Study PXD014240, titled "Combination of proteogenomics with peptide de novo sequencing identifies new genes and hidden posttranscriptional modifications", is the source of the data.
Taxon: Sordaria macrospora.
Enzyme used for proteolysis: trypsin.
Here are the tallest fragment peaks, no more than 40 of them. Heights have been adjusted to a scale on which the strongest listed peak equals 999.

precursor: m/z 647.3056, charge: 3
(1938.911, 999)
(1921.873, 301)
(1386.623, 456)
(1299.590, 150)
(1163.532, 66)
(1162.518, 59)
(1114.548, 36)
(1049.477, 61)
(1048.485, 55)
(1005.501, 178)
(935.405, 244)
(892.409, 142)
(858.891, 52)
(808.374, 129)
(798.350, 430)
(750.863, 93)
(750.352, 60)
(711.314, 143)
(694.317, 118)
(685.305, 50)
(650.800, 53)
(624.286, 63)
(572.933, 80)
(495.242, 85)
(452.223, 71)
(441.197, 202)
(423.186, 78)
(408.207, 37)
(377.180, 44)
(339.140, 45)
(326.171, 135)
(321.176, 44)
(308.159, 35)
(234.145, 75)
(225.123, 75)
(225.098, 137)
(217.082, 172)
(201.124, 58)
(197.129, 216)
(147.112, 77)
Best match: (-17.03)-QITDISHNLHSSESSSSK, 0.99
Precursor neutral mass: 1938.895 Da
Order not shown by the fragments: Q1-I2
Peak identities: 147.112 y1, 197.129 a2, 201.124 int IS, 217.082 int TD, 225.098 int SH, 225.123 b2, 234.145 y2, 308.159 b3-H2O, 321.176 y3, 326.171 b3, 339.140 int SHN, 408.207 y4, 423.186 b4-H2O, 441.197 b4, 452.223 int ISHN, 495.242 y5, 624.286 y6, 685.305 y13-NH3++, 711.314 y7, 750.352 y14++, 798.350 y8, 892.409 b8, 935.405 y9, 1005.501 b9, 1048.485 y10, 1162.518 y11, 1163.532 y11 isotope, 1299.590 y12, 1386.623 y13